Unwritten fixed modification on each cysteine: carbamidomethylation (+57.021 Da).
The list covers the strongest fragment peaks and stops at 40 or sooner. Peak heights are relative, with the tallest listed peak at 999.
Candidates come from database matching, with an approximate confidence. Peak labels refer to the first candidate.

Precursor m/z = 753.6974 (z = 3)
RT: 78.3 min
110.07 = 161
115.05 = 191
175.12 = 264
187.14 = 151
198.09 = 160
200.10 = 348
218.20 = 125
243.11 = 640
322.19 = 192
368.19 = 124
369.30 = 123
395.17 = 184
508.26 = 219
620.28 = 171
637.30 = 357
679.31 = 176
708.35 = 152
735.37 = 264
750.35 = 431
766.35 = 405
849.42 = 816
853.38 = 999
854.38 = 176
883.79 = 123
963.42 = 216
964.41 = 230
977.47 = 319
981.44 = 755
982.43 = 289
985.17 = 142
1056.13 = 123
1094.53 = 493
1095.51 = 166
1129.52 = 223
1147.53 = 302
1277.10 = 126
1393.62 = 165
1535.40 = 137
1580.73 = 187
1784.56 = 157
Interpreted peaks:
110.07  immonium H
115.05  b1
175.12  y1
243.11  b2
322.19  y2
395.17  EGHA internal
508.26  y3
620.28  y4-NH3
637.30  y4
679.31  b6
750.35  b7
766.35  y5
849.42  b8
853.38  y6
963.42  y7-H2O
964.41  y7-NH3
981.44  y7
1094.53  y8
ID: (carb)-AQLEGHAVQSTLQSEEWFR, probability 0.99
Calculated mass: 2258.0716 Da
Intensity explained: 63%
Backbone bonds with an ion: 13 of 18
Taxon: Homo sapiens
Neutral mass: 2258.070 Da
Residues the ladder does not order: L3-H6, Q9-T11

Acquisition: Species of origin: Homo sapiens. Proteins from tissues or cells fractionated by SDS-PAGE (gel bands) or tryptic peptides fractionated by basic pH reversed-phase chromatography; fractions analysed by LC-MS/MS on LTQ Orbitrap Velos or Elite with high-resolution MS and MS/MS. Sample conditions: clinical group: histologically normal; time: adult; material: spinal cord; extract: basic reversed-phase peptide fractionation; method: basic reversed-phase fractionation, LTQ Orbitrap Elite; fraction: 12. For digestion, trypsin was used. Fragmentation was done with HCD.